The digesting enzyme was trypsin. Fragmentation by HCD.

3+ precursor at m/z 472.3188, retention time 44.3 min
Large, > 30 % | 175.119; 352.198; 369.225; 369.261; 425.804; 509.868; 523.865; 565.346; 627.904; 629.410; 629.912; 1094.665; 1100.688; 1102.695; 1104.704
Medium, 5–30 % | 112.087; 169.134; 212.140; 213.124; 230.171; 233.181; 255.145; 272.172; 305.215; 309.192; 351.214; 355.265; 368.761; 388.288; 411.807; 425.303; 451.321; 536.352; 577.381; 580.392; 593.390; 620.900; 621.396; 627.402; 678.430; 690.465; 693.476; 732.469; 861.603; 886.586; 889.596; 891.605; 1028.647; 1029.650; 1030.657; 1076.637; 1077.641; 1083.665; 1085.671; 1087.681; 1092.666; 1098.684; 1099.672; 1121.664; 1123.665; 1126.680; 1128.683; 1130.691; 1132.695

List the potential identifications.
[TMTpro]-K[TMTpro]IPVPPR
Match confidence: very high

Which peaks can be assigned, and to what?
352.198 = y3-17 | 565.346 = y5 | 425.804 = b2(2+) | 369.225 = y3 | 523.865 = b4(2+) | 175.119 = y1 | 369.261 = b1(2+) | 255.145 = y2-17 | 678.430 = y6 | 305.215 = intact tag | 112.087 = immonium R-17 | 272.172 = y2 | 351.214 = y3-18

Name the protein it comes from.
Eukaryotic translation initiation factor 2 subunit 3B (EIF2S3B, Q2VIR3, Homo sapiens), residues 242 to 248; it is shared, with other genes numbering 1.